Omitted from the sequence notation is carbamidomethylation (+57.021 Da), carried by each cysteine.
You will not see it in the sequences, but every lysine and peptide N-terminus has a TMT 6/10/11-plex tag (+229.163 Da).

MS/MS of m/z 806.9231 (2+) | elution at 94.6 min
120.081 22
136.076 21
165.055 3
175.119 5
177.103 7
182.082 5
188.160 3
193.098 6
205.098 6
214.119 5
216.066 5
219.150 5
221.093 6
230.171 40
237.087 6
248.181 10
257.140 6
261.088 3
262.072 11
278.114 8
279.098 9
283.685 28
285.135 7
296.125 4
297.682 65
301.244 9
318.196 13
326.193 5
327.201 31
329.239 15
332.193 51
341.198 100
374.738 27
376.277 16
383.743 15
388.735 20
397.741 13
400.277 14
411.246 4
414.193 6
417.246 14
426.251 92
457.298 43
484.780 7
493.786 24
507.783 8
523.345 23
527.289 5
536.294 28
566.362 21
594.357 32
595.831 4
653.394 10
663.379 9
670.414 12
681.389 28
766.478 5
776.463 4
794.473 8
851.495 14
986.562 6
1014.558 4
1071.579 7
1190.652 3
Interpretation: VAGHSLGYGFVNY (confident)
PTMs: only the fixed ones; Elemental formula: C73[13C]4H110N17[15N]O20; Mass error: +4.2 ppm; Intensity explained: 52%; Cleavages seen: 11 of 12; Protein match: ELAV-like protein 1 (Elavl1, P70372); Observed mass: 1611.832 Da; Peptide ends: one end was not made by the enzyme; Residues whose order the peaks leave open: F10-V11
Explained peaks:
426.25  b7++
457.30  b3
230.17  tag ion
594.36  b4
536.29  b9++
681.39  b5
120.08  immonium F
136.08  immonium Y
566.36  a4
388.74  b6-H2O++
329.24  b1
417.25  b7-H2O++
851.50  b7
400.28  b2
397.74  b6++
653.39  a5
301.24  a1
663.38  b5-H2O
279.10  y2-NH3
794.47  b6
278.11  y2-H2O
507.78  b8++
177.10  int(GF-CO)
1071.58  b9
221.09  int(GY)
205.10  int(GF)
193.10  int(GY-CO)
986.56  a8
527.29  b9-H2O++
214.12  int(VN)
766.48  a6
182.08  y1
776.46  b6-H2O
296.13  y2
1014.56  b8

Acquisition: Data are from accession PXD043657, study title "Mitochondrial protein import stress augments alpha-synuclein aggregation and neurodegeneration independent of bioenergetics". Material from Mus musculus was analysed. The proteins underwent trypsin digestion. Spectra from Orbitrap Fusion Lumos.